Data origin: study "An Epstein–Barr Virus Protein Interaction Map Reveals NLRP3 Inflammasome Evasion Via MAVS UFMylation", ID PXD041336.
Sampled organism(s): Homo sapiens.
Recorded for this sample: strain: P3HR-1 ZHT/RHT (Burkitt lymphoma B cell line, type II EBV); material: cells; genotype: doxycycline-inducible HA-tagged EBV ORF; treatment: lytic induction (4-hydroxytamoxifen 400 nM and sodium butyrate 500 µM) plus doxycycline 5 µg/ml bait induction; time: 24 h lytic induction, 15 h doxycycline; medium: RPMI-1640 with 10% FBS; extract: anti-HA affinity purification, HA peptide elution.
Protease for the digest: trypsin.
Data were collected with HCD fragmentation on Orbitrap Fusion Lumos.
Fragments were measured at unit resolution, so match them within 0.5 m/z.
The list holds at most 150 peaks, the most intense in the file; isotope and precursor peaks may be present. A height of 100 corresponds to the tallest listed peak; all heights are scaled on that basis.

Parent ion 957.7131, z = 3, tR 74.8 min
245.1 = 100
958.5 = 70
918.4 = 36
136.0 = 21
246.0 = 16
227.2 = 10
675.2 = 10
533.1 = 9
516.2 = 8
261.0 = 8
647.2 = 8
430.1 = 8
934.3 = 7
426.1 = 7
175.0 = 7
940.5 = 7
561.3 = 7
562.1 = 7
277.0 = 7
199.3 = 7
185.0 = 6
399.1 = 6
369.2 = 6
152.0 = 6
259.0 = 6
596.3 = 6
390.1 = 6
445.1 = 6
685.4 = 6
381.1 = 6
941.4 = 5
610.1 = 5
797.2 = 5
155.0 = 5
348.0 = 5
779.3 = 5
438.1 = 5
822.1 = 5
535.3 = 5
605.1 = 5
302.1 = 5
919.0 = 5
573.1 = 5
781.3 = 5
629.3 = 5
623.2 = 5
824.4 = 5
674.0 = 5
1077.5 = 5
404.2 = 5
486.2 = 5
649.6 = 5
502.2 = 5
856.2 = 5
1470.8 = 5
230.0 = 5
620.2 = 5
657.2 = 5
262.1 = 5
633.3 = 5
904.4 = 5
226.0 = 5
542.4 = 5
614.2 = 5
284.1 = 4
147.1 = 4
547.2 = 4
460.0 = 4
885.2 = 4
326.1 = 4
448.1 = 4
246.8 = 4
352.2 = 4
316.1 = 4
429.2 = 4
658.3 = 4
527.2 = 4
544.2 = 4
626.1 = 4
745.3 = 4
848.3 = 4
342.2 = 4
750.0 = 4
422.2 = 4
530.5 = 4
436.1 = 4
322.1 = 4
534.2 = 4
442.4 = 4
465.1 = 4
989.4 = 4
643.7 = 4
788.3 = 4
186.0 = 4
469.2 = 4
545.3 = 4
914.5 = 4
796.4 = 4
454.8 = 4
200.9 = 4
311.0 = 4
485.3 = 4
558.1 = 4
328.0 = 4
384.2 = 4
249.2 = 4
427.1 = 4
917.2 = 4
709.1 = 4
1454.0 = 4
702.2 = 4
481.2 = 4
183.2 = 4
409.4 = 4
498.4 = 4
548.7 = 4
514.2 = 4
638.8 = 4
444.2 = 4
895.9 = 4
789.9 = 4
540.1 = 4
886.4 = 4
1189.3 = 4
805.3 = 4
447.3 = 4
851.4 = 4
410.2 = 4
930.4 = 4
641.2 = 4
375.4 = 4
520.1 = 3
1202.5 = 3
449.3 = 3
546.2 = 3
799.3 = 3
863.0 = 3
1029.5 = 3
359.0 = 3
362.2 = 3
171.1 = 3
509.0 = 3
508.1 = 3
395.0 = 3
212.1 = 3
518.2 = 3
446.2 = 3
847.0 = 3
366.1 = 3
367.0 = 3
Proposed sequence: DM[Oxidation]YM[Oxidation]ESEGGDGYLAPENGYLMEAAPE, probable, 90%
Mods: oxidation on M2 and oxidation on M4; Molecular formula: C121H175N27O48S3; Monoisotopic mass: 2870.1245 Da; Matched intensity: 24%; Backbone bonds with an ion: 8 of 25
Peak labels:
245.1  y2
316.1  y3
516.2  y5
647.2  y6
426.1  b3
573.1  b4
702.2  b5
918.4  b7
227.2  y2-H2O
369.2  y4-H2O
675.2  b12-H2O^2
136.0  immonium Y